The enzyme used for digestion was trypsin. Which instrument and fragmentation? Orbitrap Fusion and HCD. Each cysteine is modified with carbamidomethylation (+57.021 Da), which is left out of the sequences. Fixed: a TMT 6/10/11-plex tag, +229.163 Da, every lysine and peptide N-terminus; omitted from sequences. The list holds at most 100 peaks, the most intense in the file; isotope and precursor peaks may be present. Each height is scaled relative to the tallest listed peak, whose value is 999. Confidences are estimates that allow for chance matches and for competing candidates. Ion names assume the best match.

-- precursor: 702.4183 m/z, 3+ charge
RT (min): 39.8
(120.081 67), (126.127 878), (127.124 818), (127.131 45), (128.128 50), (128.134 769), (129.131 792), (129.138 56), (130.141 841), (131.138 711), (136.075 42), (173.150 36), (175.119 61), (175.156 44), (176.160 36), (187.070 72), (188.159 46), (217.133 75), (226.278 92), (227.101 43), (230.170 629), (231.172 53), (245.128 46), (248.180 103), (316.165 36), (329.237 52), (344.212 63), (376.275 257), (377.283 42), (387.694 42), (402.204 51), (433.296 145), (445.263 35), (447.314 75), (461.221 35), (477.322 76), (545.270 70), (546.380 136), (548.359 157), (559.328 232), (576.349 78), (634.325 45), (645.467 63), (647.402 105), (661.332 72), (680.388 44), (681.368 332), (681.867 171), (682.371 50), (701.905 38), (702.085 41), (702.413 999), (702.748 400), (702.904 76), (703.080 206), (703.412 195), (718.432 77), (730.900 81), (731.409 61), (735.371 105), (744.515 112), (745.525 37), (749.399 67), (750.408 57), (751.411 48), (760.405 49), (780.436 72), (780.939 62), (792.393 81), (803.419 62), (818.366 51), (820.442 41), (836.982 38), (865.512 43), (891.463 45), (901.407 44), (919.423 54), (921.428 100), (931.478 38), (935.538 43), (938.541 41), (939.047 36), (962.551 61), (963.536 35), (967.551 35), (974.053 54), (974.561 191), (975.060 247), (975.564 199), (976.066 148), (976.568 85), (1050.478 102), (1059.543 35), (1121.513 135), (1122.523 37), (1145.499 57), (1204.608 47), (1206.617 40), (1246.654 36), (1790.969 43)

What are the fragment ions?
reporter ion at 126.13 | reporter ion at 127.12 | reporter ion at 127.13 | reporter ion at 128.13 | reporter ion at 128.13 | reporter ion at 129.13 | reporter ion at 129.14 | reporter ion at 130.14 | reporter ion at 131.14 | cleaved tag at 230.17 | cleaved tag isotope at 231.17 | b1 at 344.21 | y1 at 376.28 | y2 at 433.30 | b2 at 445.26 | y3 at 546.38 | b6^2 at 559.33 | b4 at 661.33 | b8^2 at 681.37 | b8^2 isotope at 681.87 | b8^2 2nd isotope at 682.37 | precursor^3 at 702.41 | precursor^3 isotope at 702.75 | precursor^3 2nd isotope at 703.08 | precursor^3 3rd isotope at 703.41 | b9^2 at 730.90 | y5 at 744.52 | y5 isotope at 745.53 | b5 at 760.41 | b10^2 at 780.44 | b10^2 isotope at 780.94 | b11^2 at 836.98

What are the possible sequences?
NTSEVKEDVVLGK, confident, 99%

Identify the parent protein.
Centriolar coiled-coil protein of 110 kDa (CCP110, O43303), residues 445 to 457.

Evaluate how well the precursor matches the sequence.
Computed m/z 702.4189, giving -0.8 ppm error.